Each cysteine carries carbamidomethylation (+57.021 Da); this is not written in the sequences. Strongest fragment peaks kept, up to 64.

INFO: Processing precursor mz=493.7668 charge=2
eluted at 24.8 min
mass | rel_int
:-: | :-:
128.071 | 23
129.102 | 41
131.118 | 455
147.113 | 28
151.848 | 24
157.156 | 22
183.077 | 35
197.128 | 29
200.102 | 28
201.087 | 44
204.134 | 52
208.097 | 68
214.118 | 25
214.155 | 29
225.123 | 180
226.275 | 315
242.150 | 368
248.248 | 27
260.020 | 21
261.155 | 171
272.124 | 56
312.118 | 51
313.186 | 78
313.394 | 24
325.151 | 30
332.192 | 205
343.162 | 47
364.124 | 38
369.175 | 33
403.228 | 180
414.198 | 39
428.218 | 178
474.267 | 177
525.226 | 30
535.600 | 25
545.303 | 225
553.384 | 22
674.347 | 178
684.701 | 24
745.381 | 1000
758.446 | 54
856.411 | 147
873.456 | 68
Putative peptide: LQAEAAAAGGK (very strong)
Monoisotopic mass: 985.5193 Da | Precursor mass error: -0.2 ppm | Share of listed intensity explained: 71% | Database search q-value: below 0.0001 | Protein's organism: Chlamydomonas reinhardtii | Residues the ladder does not order: L1-Q2
Assigned peaks: 129.102 [y1-H2O], 147.113 [y1], 183.077 [internal-AE-H2O], 200.102 [internal-QA], 201.087 [internal-AE], 204.134 [y2], 214.118 [internal-AAA], 214.155 [a2], 225.123 [b2-NH3], 242.150 [b2], 261.155 [y3], 272.124 [internal-AEA], 313.186 [b3], 332.192 [y4], 343.162 [internal-AEAA], 403.228 [y5], 428.218 [y10-H2O++], 474.267 [y6], 545.303 [y7], 674.347 [y8], 745.381 [y9], 856.411 [y10-NH3]

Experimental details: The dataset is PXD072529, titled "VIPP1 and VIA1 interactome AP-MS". Species in the dataset: Synechocystis sp. PCC 6803 and Chlamydomonas reinhardtii. Experimental condition: extract: co-immunoprecipitation eluate, in-gel trypsin digest. Protein cleavage by trypsin. MS/MS fragmentation: HCD.